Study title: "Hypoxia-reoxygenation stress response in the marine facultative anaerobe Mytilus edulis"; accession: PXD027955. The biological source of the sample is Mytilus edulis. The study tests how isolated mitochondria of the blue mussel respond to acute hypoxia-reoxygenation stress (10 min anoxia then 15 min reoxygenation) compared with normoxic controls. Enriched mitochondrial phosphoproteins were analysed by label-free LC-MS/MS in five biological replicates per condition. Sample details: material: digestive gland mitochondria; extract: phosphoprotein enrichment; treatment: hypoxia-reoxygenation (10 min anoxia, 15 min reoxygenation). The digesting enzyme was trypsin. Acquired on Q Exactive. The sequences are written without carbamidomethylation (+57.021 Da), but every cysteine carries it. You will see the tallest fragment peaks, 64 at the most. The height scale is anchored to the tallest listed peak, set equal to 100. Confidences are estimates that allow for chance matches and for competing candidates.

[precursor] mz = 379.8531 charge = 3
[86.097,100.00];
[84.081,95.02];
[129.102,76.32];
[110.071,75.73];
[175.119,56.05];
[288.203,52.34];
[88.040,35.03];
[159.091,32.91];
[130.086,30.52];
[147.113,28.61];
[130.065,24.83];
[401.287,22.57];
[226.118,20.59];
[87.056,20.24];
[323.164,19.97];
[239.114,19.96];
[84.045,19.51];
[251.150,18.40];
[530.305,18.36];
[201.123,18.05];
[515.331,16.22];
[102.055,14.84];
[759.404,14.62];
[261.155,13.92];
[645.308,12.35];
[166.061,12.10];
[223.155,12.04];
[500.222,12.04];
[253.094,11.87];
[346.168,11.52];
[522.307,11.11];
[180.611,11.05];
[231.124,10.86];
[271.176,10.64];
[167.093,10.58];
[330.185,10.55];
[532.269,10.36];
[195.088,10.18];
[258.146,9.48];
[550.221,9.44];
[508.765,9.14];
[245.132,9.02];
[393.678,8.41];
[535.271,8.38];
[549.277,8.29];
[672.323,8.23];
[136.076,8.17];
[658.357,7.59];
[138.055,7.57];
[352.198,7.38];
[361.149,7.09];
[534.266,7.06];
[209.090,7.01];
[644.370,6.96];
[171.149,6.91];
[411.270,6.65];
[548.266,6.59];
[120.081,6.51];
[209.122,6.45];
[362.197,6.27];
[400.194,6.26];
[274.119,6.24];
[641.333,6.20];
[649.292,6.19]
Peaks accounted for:
ion	m/z
Imm-K-17	84.081
Imm-L/I	86.097
Imm-N	87.056
Imm-D	88.040
Imm-H	110.071
y1-18	129.102
y1-17	130.086
y1	147.113
Imm-W	159.091
b2	239.114
b4^2+	245.132
y2	261.155
y8^3+	346.168
b3	352.198
y6^2+	393.678
y4	534.266
y5	649.292
Ranking:
1. THLHDSWNK [confident]
Molecular formula: C50H72N16O15 | Bonds covered: 7 of 8 | Organism: Mytilus edulis | Neutral mass: 1136.537 Da | Order taken from the database: S6-W7